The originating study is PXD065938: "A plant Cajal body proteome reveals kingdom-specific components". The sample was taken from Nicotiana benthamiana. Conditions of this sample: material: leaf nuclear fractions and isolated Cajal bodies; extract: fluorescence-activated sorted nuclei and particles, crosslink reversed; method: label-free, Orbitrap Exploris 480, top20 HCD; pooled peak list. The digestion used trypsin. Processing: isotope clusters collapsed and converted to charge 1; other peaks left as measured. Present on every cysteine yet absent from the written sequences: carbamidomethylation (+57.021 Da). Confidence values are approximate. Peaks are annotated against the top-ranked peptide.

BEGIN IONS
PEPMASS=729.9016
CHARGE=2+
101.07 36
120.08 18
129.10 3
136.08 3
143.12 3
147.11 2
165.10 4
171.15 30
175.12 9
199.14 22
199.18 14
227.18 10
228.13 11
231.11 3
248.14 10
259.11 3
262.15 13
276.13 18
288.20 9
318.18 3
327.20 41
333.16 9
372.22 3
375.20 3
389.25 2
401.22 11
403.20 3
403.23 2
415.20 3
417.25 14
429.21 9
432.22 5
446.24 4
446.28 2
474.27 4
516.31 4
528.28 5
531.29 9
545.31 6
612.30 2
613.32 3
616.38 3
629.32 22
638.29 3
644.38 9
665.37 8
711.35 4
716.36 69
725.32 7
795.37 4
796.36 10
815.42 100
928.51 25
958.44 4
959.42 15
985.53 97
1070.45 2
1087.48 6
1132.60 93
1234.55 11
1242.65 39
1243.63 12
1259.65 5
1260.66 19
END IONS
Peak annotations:
imm Q: 101.07
imm F: 120.08
a2: 171.15
y1: 175.12
b2: 199.14
internal VQ: 228.13
internal QF-CO: 248.14
internal QF: 276.13
y2: 288.20
internal FGI: 318.18
b3: 327.20
internal QFG: 333.16
internal VQF: 375.20
y3: 417.25
internal VQFG: 432.22
internal QFGI: 446.24
a4: 446.28
b4: 474.27
b5: 531.29
y5-NH3: 612.30
a6: 616.38
y5: 629.32
b6: 644.38
y6: 716.36
y7: 815.42
y8: 928.51
y9: 985.53
y10: 1132.60
y11-H2O: 1242.65
y11-NH3: 1243.63
y11: 1260.66
Possible sequences:
1. VVQFGIVSPDEIR - 99%
Intensity explained: 80%; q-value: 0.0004; Neutral mass: 1457.789 Da; Residues the ladder does not order: P9-D10